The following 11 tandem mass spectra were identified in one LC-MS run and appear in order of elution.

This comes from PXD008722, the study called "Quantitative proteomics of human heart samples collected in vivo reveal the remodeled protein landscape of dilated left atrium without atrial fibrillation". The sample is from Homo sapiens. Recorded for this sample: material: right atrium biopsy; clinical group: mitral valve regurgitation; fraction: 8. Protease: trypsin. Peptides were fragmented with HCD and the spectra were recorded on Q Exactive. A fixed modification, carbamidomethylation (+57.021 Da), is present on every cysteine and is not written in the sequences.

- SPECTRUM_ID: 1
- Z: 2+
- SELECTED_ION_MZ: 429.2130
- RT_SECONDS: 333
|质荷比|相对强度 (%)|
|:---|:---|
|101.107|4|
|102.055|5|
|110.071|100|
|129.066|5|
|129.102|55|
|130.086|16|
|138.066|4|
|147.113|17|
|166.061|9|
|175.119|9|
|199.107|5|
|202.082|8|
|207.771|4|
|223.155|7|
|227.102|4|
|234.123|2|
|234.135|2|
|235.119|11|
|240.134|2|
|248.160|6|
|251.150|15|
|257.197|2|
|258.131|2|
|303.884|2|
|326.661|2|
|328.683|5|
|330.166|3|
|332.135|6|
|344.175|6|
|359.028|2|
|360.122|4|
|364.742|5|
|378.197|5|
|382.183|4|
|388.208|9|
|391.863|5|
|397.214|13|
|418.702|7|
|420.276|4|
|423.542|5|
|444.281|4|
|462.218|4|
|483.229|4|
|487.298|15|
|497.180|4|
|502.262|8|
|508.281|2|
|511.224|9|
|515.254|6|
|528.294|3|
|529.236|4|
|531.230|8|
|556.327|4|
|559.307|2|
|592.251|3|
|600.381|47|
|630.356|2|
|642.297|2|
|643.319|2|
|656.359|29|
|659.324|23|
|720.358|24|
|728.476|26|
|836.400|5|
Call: HPDM(+15.99)LTK
Match probability: 99%
Close rivals: none found
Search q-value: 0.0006
Neutral mass: 856.411 Da
Fragment matches:
- imm K, 101.107
- imm H, 110.071
- y1-H2O, 129.102
- y1-NH3, 130.086
- y1, 147.113
- b2, 235.119
- y2, 248.160
- b3-H2O, 332.135
- int PDM(+15.99), 360.122
- p-CH4SO^2, 397.214
- y4-CH4SO, 444.281
- b4, 497.180
- y4, 508.281
- y5-CH4SO, 559.307
- b5-H2O, 592.251
- y6-CH4SO, 656.359
- y6, 720.358

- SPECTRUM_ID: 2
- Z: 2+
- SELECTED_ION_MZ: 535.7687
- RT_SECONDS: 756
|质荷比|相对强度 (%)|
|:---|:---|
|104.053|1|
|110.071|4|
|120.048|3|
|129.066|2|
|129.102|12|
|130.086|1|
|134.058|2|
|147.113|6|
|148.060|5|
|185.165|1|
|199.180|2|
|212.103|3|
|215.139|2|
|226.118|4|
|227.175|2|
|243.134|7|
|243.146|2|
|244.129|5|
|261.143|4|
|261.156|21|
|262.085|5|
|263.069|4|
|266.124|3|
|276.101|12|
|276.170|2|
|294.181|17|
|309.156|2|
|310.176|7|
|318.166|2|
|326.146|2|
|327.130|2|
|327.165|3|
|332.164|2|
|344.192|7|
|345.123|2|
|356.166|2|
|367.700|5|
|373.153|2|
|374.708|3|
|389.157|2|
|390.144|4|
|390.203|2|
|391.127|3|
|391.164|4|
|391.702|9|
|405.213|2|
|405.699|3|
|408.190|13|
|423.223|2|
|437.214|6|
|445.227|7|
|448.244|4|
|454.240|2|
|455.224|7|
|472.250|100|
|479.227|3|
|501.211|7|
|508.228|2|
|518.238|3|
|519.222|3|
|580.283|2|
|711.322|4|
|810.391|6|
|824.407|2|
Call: HQKGEMVLE
Match probability: 90%
Close rivals: none found
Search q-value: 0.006
Neutral mass: 1069.523 Da
Fragment matches:
- imm M, 104.053
- imm H, 110.071
- y1, 148.060
- y2-H2O, 243.134
- y2, 261.143
- b2, 266.124
- b6^2, 356.166
- b7^2, 405.699
- b5, 580.283
- b6, 711.322
- b7, 810.391

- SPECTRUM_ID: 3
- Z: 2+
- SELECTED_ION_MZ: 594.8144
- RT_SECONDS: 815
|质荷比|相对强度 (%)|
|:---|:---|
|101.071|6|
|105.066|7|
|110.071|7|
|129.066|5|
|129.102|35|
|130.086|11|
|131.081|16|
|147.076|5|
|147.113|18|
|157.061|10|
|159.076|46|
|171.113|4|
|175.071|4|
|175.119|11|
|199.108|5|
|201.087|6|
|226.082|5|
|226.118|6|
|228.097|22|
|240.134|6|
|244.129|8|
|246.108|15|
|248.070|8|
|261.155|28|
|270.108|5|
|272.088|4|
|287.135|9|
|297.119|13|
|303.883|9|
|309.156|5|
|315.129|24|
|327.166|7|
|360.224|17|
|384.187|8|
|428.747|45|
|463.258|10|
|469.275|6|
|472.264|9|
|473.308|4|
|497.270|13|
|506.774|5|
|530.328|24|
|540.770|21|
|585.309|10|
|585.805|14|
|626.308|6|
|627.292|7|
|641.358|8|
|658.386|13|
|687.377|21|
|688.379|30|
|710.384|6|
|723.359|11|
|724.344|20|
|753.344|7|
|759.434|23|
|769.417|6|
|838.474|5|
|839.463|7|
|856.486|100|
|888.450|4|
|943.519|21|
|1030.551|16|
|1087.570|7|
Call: TGSSPTQGIVNK
Match probability: 99%
Close rivals: none found
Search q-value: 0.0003
Neutral mass: 1187.614 Da
Fragment matches:
- imm Q, 101.071
- y1-H2O, 129.102
- y1-NH3, 130.086
- a2, 131.081
- int SS-CO, 147.076
- y1, 147.113
- int SS-H2O, 157.061
- b2, 159.076
- int GI, 171.113
- int SS, 175.071
- int PT, 199.108
- b3-H2O, 228.097
- y2-NH3, 244.129
- b3, 246.108
- y2, 261.155
- int TQG, 287.135
- int PTQ-H2O, 309.156
- b4-H2O, 315.129
- int PTQ, 327.166
- y3, 360.224
- int PTQG, 384.187
- y8^2, 428.747
- y9-H2O^2, 463.258
- y9^2, 472.264
- y4, 473.308
- int PTQGI, 497.270
- y10-H2O^2, 506.774
- y5, 530.328
- p-H2O^2, 585.805
- y6-NH3, 641.358
- y6, 658.386
- y7, 759.434
- y8-H2O, 838.474
- y8-NH3, 839.463
- y8, 856.486
- y9, 943.519
- y10, 1030.551
- y11, 1087.570

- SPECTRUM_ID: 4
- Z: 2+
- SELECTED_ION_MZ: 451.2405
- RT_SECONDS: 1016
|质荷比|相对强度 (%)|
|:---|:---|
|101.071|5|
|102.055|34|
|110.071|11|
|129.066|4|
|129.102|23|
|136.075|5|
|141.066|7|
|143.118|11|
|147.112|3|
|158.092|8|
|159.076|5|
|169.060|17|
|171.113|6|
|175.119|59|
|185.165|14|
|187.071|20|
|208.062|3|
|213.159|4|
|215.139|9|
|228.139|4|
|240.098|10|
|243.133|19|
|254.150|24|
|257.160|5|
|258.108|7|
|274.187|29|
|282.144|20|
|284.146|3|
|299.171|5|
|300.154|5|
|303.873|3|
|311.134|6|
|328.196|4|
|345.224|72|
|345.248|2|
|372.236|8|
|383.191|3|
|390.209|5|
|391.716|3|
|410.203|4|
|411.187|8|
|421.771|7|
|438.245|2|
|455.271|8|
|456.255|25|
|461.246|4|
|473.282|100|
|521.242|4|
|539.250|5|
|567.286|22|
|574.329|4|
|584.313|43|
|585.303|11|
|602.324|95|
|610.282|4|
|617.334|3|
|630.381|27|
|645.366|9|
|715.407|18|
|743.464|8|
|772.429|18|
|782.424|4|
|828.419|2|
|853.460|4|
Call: EGLEQAVR
Match probability: 99%
Close rivals: none found
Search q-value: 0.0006
Neutral mass: 900.466 Da
Fragment matches:
- imm Q, 101.071
- a1, 102.055
- int GL-CO, 143.118
- y1-NH3, 158.092
- a2, 159.076
- b2-H2O, 169.060
- int GL, 171.113
- y1, 175.119
- b2, 187.071
- int LE-CO, 215.139
- int EQ-H2O, 240.098
- int LE, 243.133
- y2-NH3, 257.160
- int EQ, 258.108
- y2, 274.187
- b3-H2O, 282.144
- int QAV, 299.171
- b3, 300.154
- y3-NH3, 328.196
- y3, 345.224
- b4-H2O, 411.187
- y4-H2O, 455.271
- y4-NH3, 456.255
- y4, 473.282
- b5-H2O, 539.250
- y5-H2O, 584.313
- y5-NH3, 585.303
- y5, 602.324
- b6-H2O, 610.282
- y6, 715.407
- y7, 772.429

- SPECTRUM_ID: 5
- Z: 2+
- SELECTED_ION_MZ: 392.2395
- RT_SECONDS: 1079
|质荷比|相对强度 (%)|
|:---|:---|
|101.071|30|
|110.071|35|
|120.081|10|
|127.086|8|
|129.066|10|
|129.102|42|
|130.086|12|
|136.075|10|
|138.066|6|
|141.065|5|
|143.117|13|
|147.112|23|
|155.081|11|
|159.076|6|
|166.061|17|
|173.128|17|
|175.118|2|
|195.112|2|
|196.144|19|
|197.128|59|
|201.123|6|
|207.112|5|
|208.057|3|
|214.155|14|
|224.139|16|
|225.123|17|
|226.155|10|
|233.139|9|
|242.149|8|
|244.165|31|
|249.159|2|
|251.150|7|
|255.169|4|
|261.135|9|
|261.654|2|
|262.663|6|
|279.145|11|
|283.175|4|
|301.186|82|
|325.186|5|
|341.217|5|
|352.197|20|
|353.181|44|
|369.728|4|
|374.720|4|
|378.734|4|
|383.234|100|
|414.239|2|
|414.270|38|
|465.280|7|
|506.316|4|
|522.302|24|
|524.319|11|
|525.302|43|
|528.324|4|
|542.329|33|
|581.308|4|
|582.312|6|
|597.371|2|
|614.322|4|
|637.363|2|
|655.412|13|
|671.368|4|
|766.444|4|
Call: QLQLGPK
Match probability: 99%
Close rivals: none found
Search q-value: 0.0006
Neutral mass: 782.464 Da
Fragment matches:
- a1, 101.071
- int GP-CO, 127.086
- y1-H2O, 129.102
- y1-NH3, 130.086
- y1, 147.112
- int GP, 155.081
- a2, 214.155
- b2-H2O, 224.139
- b2-NH3, 225.123
- y2-H2O, 226.155
- b2, 242.149
- y2, 244.165
- y3-H2O, 283.175
- y3, 301.186
- b3-H2O, 352.197
- b3-NH3, 353.181
- p-H2O^2, 383.234
- y4, 414.270
- b4-H2O, 465.280
- b5-H2O, 522.302
- y5-NH3, 525.302
- y5, 542.329
- b6, 637.363
- y6, 655.412

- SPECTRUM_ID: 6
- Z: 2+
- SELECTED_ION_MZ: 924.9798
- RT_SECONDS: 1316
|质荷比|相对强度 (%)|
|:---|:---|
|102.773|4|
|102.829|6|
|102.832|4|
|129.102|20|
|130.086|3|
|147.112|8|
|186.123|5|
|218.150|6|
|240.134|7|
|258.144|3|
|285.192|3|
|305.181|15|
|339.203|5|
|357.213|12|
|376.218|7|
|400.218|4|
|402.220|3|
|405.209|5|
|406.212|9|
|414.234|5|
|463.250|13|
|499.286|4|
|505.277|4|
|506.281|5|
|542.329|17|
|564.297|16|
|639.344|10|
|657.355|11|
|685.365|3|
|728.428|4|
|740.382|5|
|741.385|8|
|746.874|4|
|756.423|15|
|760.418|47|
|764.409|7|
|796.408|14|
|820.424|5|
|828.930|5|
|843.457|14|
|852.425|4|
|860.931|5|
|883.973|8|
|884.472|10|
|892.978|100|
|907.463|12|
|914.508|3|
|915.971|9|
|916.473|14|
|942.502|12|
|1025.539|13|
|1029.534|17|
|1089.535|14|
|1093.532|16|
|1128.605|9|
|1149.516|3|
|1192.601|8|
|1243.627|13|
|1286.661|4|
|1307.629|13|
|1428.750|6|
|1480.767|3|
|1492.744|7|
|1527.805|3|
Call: KEVGKDVWM(+15.99)PVTSASAK
Match probability: 99%
Close rivals: none found
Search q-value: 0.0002
Neutral mass: 1847.945 Da
Fragment matches:
- y1-H2O, 129.102
- y1-NH3, 130.086
- y1, 147.112
- int GK, 186.123
- y2, 218.150
- b2-H2O, 240.134
- b2, 258.144
- int VGK, 285.192
- y3, 305.181
- b3-H2O, 339.203
- b3, 357.213
- y4, 376.218
- int VGKD, 400.218
- b4, 414.234
- y5, 463.250
- b5, 542.329
- y6, 564.297
- b6-H2O, 639.344
- b6, 657.355
- a7, 728.428
- y14^2, 746.874
- b7, 756.423
- y8, 760.418
- y15-CH4SO^2, 764.409
- y15^2, 796.408
- y16-CH4SO^2, 828.930
- y9-CH4SO, 843.457
- y16-NH3^2, 852.425
- y16^2, 860.931
- p-CH4SO^2, 892.978
- a8, 914.508
- p-H2O^2, 915.971
- p-NH3^2, 916.473
- b8, 942.502
- b9-CH4SO, 1025.539
- y10-CH4SO, 1029.534
- b9, 1089.535
- y10, 1093.532
- y11-CH4SO, 1128.605
- y11, 1192.601
- y12-CH4SO, 1243.627
- y12, 1307.629
- y14-CH4SO, 1428.750
- b14-CH4SO, 1480.767
- y14, 1492.744
- y15-CH4SO, 1527.805

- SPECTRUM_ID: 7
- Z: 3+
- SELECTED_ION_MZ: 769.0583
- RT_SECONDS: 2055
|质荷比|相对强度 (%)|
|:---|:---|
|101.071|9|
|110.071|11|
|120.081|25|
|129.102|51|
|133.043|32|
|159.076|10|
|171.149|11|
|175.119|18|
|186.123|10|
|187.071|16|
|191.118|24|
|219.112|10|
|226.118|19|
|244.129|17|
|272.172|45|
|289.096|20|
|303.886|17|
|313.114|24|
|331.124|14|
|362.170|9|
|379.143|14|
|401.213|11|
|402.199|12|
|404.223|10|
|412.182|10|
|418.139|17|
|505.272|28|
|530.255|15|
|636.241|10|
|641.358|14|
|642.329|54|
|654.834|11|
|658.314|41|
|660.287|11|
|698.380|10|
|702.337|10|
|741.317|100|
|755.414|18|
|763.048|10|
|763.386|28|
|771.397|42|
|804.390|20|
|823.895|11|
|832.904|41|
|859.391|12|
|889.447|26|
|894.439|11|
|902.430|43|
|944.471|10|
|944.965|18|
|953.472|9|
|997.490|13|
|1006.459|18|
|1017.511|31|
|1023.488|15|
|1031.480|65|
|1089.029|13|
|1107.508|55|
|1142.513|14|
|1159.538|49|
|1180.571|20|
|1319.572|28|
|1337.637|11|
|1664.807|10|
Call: KDGVQLGPSDKYDFLHTAGTR
Match probability: 99%
Close rivals: none found
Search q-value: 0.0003
Neutral mass: 2304.153 Da
Fragment matches:
- imm Q, 101.071
- imm H, 110.071
- imm F, 120.081
- y1, 175.119
- b2-H2O, 226.118
- b2, 244.129
- y4, 404.223
- y5, 505.272
- b6, 641.358
- y6, 642.329
- y11^2, 654.834
- b7, 698.380
- b13^2, 702.337
- y7, 755.414
- p-H2O^3, 763.048
- p-NH3^3, 763.386
- y14^2, 804.390
- y15^2, 832.904
- y16^2, 889.447
- y17-H2O^2, 944.471
- y17-NH3^2, 944.965
- y17^2, 953.472
- b10, 997.490
- y9, 1017.511
- y20^2, 1089.029
- y10, 1180.571
- y15, 1664.807
Probable co-eluting peptide: AFCQEMLQEEPR, 2+, precursor 769.34. Ions: b2 219.112, y2 272.172, b3 379.143, y3 401.213, y4 530.255, b5 636.241, y5 658.314, y6 771.397, y7 902.430, y8 1031.480, y9 1159.538, y10 1319.572

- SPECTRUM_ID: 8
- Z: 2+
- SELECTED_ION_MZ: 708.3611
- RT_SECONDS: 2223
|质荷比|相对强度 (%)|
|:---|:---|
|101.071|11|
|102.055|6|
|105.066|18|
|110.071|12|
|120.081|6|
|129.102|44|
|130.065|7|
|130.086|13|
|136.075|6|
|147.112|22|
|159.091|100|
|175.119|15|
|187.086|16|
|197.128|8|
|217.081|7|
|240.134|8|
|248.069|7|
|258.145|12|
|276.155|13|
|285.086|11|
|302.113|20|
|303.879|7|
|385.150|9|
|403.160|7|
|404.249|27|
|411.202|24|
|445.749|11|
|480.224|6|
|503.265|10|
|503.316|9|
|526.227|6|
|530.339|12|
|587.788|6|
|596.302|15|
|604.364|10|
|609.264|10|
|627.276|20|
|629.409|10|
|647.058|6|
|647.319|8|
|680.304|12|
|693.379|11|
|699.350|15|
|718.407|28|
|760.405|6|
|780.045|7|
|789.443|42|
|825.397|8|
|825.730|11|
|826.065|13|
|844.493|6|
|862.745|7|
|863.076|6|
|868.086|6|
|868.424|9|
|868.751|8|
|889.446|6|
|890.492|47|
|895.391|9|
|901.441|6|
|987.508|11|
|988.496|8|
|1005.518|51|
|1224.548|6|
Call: (-17.03)-QLWDTANTVKEK
Match probability: 99%
Close rivals: none found
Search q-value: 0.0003
Neutral mass: 1414.708 Da
Fragment matches:
- imm Q, 101.071
- imm E, 102.055
- y1-H2O, 129.102
- y1-NH3, 130.086
- y1, 147.112
- imm W, 159.091
- a2, 197.128
- int DT, 217.081
- y2-H2O, 258.145
- y2, 276.155
- int WD, 302.113
- int WDT-H2O, 385.150
- int WDT, 403.160
- y3, 404.249
- b3, 411.202
- y8^2, 445.749
- y9^2, 503.265
- y4, 503.316
- b4, 526.227
- y10-NH3^2, 587.788
- y10^2, 596.302
- y5, 604.364
- b5-H2O, 609.264
- b5, 627.276
- b6-H2O, 680.304
- p-H2O^2, 699.350
- y6, 718.407
- y7, 789.443
- y8, 890.492
- b8-H2O, 895.391
- y9-H2O, 987.508
- y9-NH3, 988.496
- y9, 1005.518

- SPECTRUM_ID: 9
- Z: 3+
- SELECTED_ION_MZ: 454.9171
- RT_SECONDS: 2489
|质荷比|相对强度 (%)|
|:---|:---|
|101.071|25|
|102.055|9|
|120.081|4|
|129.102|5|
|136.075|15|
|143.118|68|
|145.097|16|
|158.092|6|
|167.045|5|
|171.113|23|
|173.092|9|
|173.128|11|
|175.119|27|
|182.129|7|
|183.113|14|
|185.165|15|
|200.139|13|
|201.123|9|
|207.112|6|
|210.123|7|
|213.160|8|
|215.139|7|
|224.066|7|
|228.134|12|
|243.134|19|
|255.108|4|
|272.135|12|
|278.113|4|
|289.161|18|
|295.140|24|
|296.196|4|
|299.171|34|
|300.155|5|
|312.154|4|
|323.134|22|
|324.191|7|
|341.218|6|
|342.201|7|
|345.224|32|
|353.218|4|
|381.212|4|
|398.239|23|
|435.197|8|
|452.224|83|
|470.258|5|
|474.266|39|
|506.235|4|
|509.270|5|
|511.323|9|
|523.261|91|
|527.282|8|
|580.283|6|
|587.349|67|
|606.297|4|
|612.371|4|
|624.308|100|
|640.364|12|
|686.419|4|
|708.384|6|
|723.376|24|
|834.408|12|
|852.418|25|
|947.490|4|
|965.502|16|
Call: GLQVIEVTAYNR
Match probability: 99%
Close rivals: none found
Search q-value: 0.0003
Neutral mass: 1361.729 Da
Fragment matches:
- imm Q, 101.071
- imm E, 102.055
- imm Y, 136.075
- a2, 143.118
- int TA-CO, 145.097
- y1-NH3, 158.092
- b2, 171.113
- int TA, 173.092
- int VT-CO, 173.128
- y1, 175.119
- int VT-H2O, 183.113
- int VI-CO, 185.165
- int QV-CO, 200.139
- int VT, 201.123
- int VI, 213.160
- int IE-CO, 215.139
- int QV, 228.134
- int IE, 243.134
- y2-NH3, 272.135
- int YN, 278.113
- y2, 289.161
- b3, 299.171
- int VIE-H2O, 324.191
- int LQV, 341.218
- int VIE, 342.201
- b4-NH3, 381.212
- b4, 398.239
- y3-NH3, 435.197
- y3, 452.224
- int QVIE, 470.258
- y4-NH3, 506.235
- b5, 511.323
- y4, 523.261
- y5-H2O, 606.297
- a6, 612.371
- y5, 624.308
- b6, 640.364
- y6, 723.376
- y7-H2O, 834.408
- y7, 852.418
- y8-H2O, 947.490
- y8, 965.502

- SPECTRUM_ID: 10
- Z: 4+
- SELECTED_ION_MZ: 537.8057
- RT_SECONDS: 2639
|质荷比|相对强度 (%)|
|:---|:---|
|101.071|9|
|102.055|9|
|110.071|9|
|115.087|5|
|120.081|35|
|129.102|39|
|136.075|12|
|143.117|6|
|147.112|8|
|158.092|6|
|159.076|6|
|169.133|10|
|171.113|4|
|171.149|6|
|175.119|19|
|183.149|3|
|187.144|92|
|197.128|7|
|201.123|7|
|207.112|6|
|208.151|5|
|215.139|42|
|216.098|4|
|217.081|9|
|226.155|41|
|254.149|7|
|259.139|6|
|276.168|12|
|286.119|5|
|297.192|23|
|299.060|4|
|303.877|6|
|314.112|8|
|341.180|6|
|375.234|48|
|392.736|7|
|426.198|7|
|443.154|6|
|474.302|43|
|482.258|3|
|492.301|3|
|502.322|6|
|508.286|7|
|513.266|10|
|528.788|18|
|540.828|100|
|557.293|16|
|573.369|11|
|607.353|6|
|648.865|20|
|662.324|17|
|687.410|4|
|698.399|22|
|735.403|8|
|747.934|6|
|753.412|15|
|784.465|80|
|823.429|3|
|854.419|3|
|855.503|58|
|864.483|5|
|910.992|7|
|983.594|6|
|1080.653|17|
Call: TLLGDGPVVTDPKAPNVVVTR
Match probability: 99%
Close rivals: none found
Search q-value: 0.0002
Neutral mass: 2147.194 Da
Fragment matches:
- int LG-CO, 143.117
- y1-NH3, 158.092
- int LG, 171.113
- y1, 175.119
- a2, 187.144
- b2-H2O, 197.128
- int VT, 201.123
- b2, 215.139
- int TD, 217.081
- int PK, 226.155
- int GPV, 254.149
- y2-NH3, 259.139
- y2, 276.168
- int PKA, 297.192
- int DPK, 341.180
- y3, 375.234
- y7^2, 392.736
- y4, 474.302
- b5-H2O, 482.258
- y9^2, 492.301
- int PKAPN, 508.286
- y10^2, 540.828
- b6, 557.293
- y5, 573.369
- int PKAPNV, 607.353
- y12^2, 648.865
- y6, 687.410
- y13^2, 698.399
- b8-H2O, 735.403
- y14^2, 747.934
- b8, 753.412
- y7, 784.465
- y8, 855.503
- y18^2, 910.992
- y9, 983.594
- y10, 1080.653

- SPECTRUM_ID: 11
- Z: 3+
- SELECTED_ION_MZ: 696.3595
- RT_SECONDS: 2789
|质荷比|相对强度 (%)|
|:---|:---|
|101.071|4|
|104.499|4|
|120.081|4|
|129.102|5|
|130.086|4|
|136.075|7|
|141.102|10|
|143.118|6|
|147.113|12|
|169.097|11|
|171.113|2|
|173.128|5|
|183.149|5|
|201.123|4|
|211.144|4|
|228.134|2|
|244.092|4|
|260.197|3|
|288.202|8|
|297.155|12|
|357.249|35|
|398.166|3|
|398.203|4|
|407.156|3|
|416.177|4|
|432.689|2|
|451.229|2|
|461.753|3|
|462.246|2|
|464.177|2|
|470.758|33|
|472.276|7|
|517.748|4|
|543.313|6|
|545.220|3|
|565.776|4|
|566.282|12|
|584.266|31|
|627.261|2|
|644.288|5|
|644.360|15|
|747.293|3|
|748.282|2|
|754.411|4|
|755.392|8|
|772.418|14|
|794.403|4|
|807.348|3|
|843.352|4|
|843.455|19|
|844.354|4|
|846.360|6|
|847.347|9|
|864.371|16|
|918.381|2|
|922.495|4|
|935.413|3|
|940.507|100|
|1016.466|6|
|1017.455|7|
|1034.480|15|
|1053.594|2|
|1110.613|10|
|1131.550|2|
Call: VTAENEYGIGLPAQTADPIK
Match probability: 99%
Close rivals: none found
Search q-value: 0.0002
Neutral mass: 2086.057 Da
Fragment matches:
- imm Q, 101.071
- y1-H2O, 129.102
- y1-NH3, 130.086
- imm Y, 136.075
- int PA-CO, 141.102
- int GI-CO, 143.118
- y1, 147.113
- int PA, 169.097
- int GI, 171.113
- a2, 173.128
- int LP-CO, 183.149
- b2, 201.123
- int LP, 211.144
- int GIG, 228.134
- int EN, 244.092
- y2, 260.197
- int PAQ, 297.155
- y3, 357.249
- int PAQT, 398.203
- int NEY, 407.156
- int TAEN, 416.177
- y9-H2O^2, 461.753
- y9-NH3^2, 462.246
- int NEYG, 464.177
- y9^2, 470.758
- y4, 472.276
- y5, 543.313
- int PAQTAD, 584.266
- b6-NH3, 627.261
- b6, 644.288
- y6, 644.360
- y7-H2O, 754.411
- y7-NH3, 755.392
- y7, 772.418
- b7, 807.348
- y8, 843.455
- b8-H2O, 846.360
- b8-NH3, 847.347
- b8, 864.371
- y9-H2O, 922.495
- y9, 940.507
- b10-H2O, 1016.466
- b10-NH3, 1017.455
- b10, 1034.480
- y10, 1053.594
- y11, 1110.613